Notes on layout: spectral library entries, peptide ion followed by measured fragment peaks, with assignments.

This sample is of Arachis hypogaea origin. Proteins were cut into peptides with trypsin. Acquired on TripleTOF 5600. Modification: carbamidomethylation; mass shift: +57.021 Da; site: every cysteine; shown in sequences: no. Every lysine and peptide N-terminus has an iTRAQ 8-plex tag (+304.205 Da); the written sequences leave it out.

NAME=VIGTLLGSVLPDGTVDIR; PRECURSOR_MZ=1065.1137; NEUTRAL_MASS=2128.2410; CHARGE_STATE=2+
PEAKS
mz[2129.228]=100.0,
mz[404.282]=22.3 [b1],
mz[288.206]=19.4 [y2],
mz[615.411]=15.5,
mz[615.393]=15.1,
mz[660.371]=13.8 [y6],
mz[597.388]=11.7,
mz[412.323]=8.5,
mz[579.376]=8.1,
mz[448.344]=7.9,
mz[1228.623]=7.3,
mz[2129.082]=6.7,
mz[872.446]=6.1 [y8],
mz[394.310]=5.7,
mz[430.332]=5.4,
mz[265.145]=4.9,
mz[145.110]=4.8,
mz[305.210]=4.7 [tag ion],
mz[483.329]=4.5,
mz[1257.797]=4.2 [b10],
mz[1341.718]=4.1 [y13],
mz[660.348]=4.0,
mz[901.576]=4.0,
mz[175.120]=4.0 [y1],
mz[517.352]=4.0,
mz[517.368]=3.8 [b2],
mz[561.383]=3.6,
mz[901.598]=3.6 [b6],
mz[143.110]=3.2,
mz[788.495]=3.2,
mz[451.319]=3.0,
mz[1045.651]=3.0 [b8],
mz[985.525]=2.9 [y9],
mz[1228.678]=2.9,
mz[2112.188]=2.8,
mz[561.358]=2.7,
mz[872.419]=2.7,
mz[143.101]=2.5,
mz[1257.824]=2.4,
mz[901.622]=2.4
Chance of being right: 99%

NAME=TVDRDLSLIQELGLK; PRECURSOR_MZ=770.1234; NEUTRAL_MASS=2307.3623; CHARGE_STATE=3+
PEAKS
mz[2308.360]=100.0 [parent],
mz[451.312]=31.0 [y1],
mz[621.420]=21.6 [y3],
mz[201.183]=20.9,
mz[1445.836]=20.4 [b10],
mz[219.194]=15.8,
mz[1575.865]=15.3,
mz[1204.669]=15.0 [b8],
mz[1540.879]=14.5,
mz[621.441]=10.7,
mz[787.918]=10.7,
mz[159.095]=9.7,
mz[659.398]=9.7 [b9++],
mz[734.522]=9.7 [y4],
mz[873.488]=9.2 [b5-H2O],
mz[305.214]=8.8 [tag ion],
mz[564.400]=8.7 [y2],
mz[1318.765]=8.3,
mz[991.596]=8.2 [y6],
mz[221.195]=7.8,
mz[1002.570]=7.7,
mz[875.518]=7.6,
mz[1687.939]=7.5 [b12],
mz[1574.904]=7.3,
mz[451.333]=6.8,
mz[734.488]=6.8,
mz[1858.035]=6.8 [b14],
mz[546.312]=6.5 [b7++],
mz[1689.020]=6.5 [y12],
mz[2161.226]=6.5,
mz[1176.687]=6.3 [a8],
mz[145.109]=6.1,
mz[1003.088]=6.1,
mz[2165.239]=6.0,
mz[1002.617]=5.8,
mz[904.423]=5.6,
mz[147.107]=5.6,
mz[255.089]=5.6,
mz[1687.989]=5.6,
mz[1235.709]=5.6
Chance of being right: 99%

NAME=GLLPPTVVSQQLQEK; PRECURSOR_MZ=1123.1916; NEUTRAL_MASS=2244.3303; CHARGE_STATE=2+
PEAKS
mz[2244.299]=100.0,
mz[588.396]=53.6 [b3],
mz[475.309]=20.6,
mz[475.327]=15.0 [b2],
mz[588.424]=9.8,
mz[362.228]=9.5 [b1],
mz[447.326]=8.5 [a2],
mz[451.316]=4.9 [y1],
mz[560.407]=4.8 [a3],
mz[201.184]=4.6,
mz[1164.687]=3.9,
mz[494.296]=3.8 [int PPTVV],
mz[1657.951]=3.7 [y12],
mz[1207.625]=3.5,
mz[219.189]=3.5,
mz[1657.916]=3.3,
mz[708.397]=3.1,
mz[580.366]=2.9 [y2],
mz[145.105]=2.8,
mz[982.640]=2.8 [b7],
mz[305.204]=2.6,
mz[1078.608]=2.5,
mz[143.103]=2.3,
mz[1081.733]=2.2,
mz[474.327]=2.2,
mz[1082.697]=2.1,
mz[1264.720]=2.0,
mz[587.393]=2.0,
mz[580.340]=2.0,
mz[1164.647]=2.0 [y7],
mz[1424.861]=2.0 [b11],
mz[1263.735]=1.9 [y8],
mz[883.543]=1.8 [b6],
mz[307.203]=1.7,
mz[451.301]=1.7,
mz[691.396]=1.7 [y3-NH3],
mz[1163.615]=1.7,
mz[147.107]=1.7,
mz[404.275]=1.6,
mz[821.501]=1.5 [y4]
Chance of being right: 99%

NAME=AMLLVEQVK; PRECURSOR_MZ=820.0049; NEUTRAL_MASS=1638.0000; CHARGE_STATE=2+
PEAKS
mz[1638.997]=100.0 [parent],
mz[376.247]=13.8 [b1],
mz[451.313]=12.8 [y1],
mz[201.183]=11.6,
mz[507.290]=11.4 [b2],
mz[1334.792]=9.4,
mz[620.375]=9.4 [b3],
mz[733.452]=8.7 [b4],
mz[1334.818]=8.2,
mz[219.193]=7.6,
mz[832.524]=6.4 [b5],
mz[733.432]=5.8,
mz[143.103]=5.7,
mz[620.351]=4.8,
mz[145.104]=4.4,
mz[255.084]=4.2,
mz[305.210]=3.9 [tag ion],
mz[1334.765]=3.9,
mz[733.483]=3.8,
mz[961.567]=3.7 [b6],
mz[807.481]=3.6 [y4],
mz[203.183]=3.6,
mz[550.384]=3.4 [y2],
mz[1263.758]=3.1 [y8],
mz[141.099]=3.0,
mz[1263.728]=3.0,
mz[906.567]=3.0 [y5],
mz[1334.847]=3.0,
mz[1420.811]=2.9,
mz[678.436]=2.8 [y3],
mz[147.109]=2.7,
mz[221.193]=2.7,
mz[1334.734]=2.6,
mz[592.371]=2.5 [a3],
mz[1188.688]=2.5 [b8],
mz[1089.606]=2.5 [b7],
mz[1263.794]=2.5,
mz[832.492]=2.4,
mz[807.457]=2.4,
mz[1019.664]=2.3
Chance of being right: 99%

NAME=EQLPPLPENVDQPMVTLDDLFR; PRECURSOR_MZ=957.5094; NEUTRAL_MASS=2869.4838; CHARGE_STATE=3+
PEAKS
mz[675.392]=100.0 [b3],
mz[562.309]=65.8 [b2],
mz[1206.608]=42.9 [y10],
mz[879.454]=41.9 [y7],
mz[550.297]=35.3 [y4],
mz[341.146]=34.5 [int PEN],
mz[982.580]=31.1 [b6],
mz[434.251]=27.6 [b1],
mz[435.273]=25.3 [y3],
mz[1206.574]=22.3,
mz[1206.644]=20.3,
mz[647.390]=19.2 [a3],
mz[982.610]=19.0,
mz[772.442]=16.9 [b4],
mz[227.105]=16.4,
mz[229.100]=14.4 [int PM],
mz[175.120]=14.4 [y1],
mz[675.419]=14.1,
mz[978.518]=12.4 [y8],
mz[534.287]=11.9 [int PPLPE],
mz[778.416]=11.7 [y6],
mz[201.104]=11.5 [int PM-CO],
mz[199.107]=10.4,
mz[1317.633]=10.4 [y11-NH3],
mz[1449.673]=10.4,
mz[201.184]=10.0,
mz[153.104]=9.7,
mz[647.416]=9.7,
mz[1449.719]=8.9 [y12],
mz[219.192]=8.2,
mz[141.098]=8.0,
mz[747.408]=7.8,
mz[954.590]=7.4 [a6],
mz[440.206]=7.4,
mz[1109.547]=7.4 [y9],
mz[1334.638]=7.3,
mz[1334.713]=7.2,
mz[555.241]=7.2,
mz[982.544]=7.0,
mz[534.320]=7.0 [a2]
Chance of being right: 99%

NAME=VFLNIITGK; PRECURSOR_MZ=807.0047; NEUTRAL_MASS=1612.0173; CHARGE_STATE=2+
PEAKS
mz[1613.010]=100.0 [parent],
mz[404.281]=22.4 [b1],
mz[1308.802]=10.4,
mz[551.350]=9.6 [b2],
mz[1209.752]=9.0 [y8],
mz[201.184]=8.5,
mz[609.382]=8.3 [y3],
mz[219.194]=8.1,
mz[778.468]=7.7 [b4],
mz[949.593]=7.1 [y6],
mz[664.426]=6.8 [b3],
mz[508.337]=5.9 [y2],
mz[722.470]=5.7 [y4],
mz[891.564]=5.4 [b5],
mz[305.214]=5.0,
mz[143.105]=4.6,
mz[1004.635]=4.2 [b6],
mz[1308.846]=4.2,
mz[1209.713]=4.0,
mz[376.279]=3.7 [a1],
mz[451.311]=3.7 [y1],
mz[203.186]=3.5,
mz[1394.830]=3.0,
mz[778.498]=2.9,
mz[221.198]=2.9,
mz[147.111]=2.9,
mz[779.453]=2.8,
mz[1309.828]=2.6,
mz[1062.670]=2.6 [y7],
mz[523.352]=2.5 [a2],
mz[145.101]=2.5,
mz[145.109]=2.5,
mz[1595.002]=2.4,
mz[1062.645]=2.2,
mz[891.540]=2.2,
mz[835.543]=2.0 [y5],
mz[1394.802]=1.9,
mz[1308.891]=1.8,
mz[1209.798]=1.7,
mz[636.444]=1.7 [a3]
Chance of being right: 99%